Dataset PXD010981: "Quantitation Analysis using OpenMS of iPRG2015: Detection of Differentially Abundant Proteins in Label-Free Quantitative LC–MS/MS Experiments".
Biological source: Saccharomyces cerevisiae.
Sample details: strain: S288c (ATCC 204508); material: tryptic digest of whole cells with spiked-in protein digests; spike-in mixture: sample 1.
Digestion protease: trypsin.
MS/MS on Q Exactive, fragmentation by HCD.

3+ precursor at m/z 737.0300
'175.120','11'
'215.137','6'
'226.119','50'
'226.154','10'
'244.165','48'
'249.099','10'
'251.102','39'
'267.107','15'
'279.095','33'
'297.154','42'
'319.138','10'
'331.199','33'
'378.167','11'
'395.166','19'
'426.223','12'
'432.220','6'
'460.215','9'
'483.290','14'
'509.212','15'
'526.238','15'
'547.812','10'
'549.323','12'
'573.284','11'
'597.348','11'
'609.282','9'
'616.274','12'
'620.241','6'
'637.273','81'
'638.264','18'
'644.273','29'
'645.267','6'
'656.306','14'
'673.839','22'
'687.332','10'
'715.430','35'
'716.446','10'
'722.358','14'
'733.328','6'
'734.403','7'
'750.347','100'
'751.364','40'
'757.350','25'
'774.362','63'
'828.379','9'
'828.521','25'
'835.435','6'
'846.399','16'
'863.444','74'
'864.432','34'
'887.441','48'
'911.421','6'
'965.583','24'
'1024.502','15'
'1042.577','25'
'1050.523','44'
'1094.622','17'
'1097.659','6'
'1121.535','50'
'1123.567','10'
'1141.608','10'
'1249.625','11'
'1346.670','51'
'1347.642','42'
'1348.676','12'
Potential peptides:
- (ac)-SHQNQLIPQAYISNFHNR: 99%
Mods: acetylation on the N-terminus; Chemical formula: C97H145N31O29; Monoisotopic mass: 2208.0824 Da; Precursor mass error: -6.5 ppm; Intensity explained: 56%; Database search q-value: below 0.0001; Protein match: Chromatin structure-remodeling complex subunit SFH1 (SFH1, Q06168); Residues: 2-19; Neutral mass: 2208.068 Da; Order taken from the database: S1-H2, H16-N17
Annotated peaks:
| m/z | ion |
|---|---|
| 750.347 | b6 |
| 637.273 | b5 |
| 863.444 | b7 |
| 774.362 | y6 |
| 1346.670 | y11 |
| 1121.535 | y9 |
| 226.119 | int. PQ |
| 887.441 | y7 |
| 1050.523 | y8 |
| 297.154 | int. PQA |
| 757.350 | y6-NH3 |
| 673.839 | y11++ |
| 395.166 | b3 |
| 846.399 | b7-NH3 |
| 267.107 | b2 |
| 509.212 | b4 |
| 722.358 | a6 |
| 426.223 | y3 |
| 1249.625 | y10 |
| 175.120 | y1 |
| 573.284 | y4 |
| 319.138 | b5++ |
| 249.099 | b2-H2O |
| 687.332 | y5 |
| 460.215 | int. PQAY |
| 620.241 | b5-NH3 |
| 432.220 | b7++ |
| 733.328 | b6-NH3 |